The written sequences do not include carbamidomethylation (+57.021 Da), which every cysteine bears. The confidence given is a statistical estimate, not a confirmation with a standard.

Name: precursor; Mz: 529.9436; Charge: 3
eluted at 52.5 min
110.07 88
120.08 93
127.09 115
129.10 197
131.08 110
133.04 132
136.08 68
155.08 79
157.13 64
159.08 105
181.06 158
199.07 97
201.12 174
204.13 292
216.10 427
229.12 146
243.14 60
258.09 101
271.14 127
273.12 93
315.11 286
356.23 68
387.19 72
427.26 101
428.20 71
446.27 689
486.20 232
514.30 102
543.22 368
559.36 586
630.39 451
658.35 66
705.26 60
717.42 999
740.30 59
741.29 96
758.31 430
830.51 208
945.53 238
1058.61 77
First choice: SQGPCLDISALK(gg)GK (0.99)
Modified residues: a diglycine remnant of ubiquitin on K12; Formula: C66H114N20O23S; Calculated monoisotopic mass: 1586.8086 Da; Bond coverage: 10 of 13; Protein match: Formin-like protein 1 (Fmnl1, Q9JL26); Location: 680-693; Precursor neutral mass: 1586.809 Da; Stretches of unproven order: S1-Q2, P4-C5, G13-K14
Fragment ions:
- int. GP-CO, 127.09
- y1-H2O, 129.10
- int. SA-CO, 131.08
- imm C(cam), 133.04
- int. GP, 155.08
- int. SA, 159.08
- b2-NH3, 199.07
- int. IS, 201.12
- y2, 204.13
- b2, 216.10
- int. LD, 229.12
- int. PC, 258.09
- b3, 273.12
- int. GPC, 315.11
- int. LK(gg), 356.23
- int. ALK(gg), 427.26
- int. GPCL, 428.20
- y3, 446.27
- int. PCLD, 486.20
- int. SALK(gg), 514.30
- y4, 559.36
- y5, 630.39
- y11²⁺, 658.35
- y6, 717.42
- b7-H2O, 740.30
- b7-NH3, 741.29
- b7, 758.31
- y7, 830.51
- y8, 945.53
- y9, 1058.61

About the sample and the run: Sample species: Mus musculus. Recorded for this sample: material: macrophages; treatment: lipopolysaccharide; extract: K-ε-GG ubiquitin remnant peptide enrichment. Protein digestion was performed with trypsin. Fragment spectra were generated by HCD and measured on Q Exactive.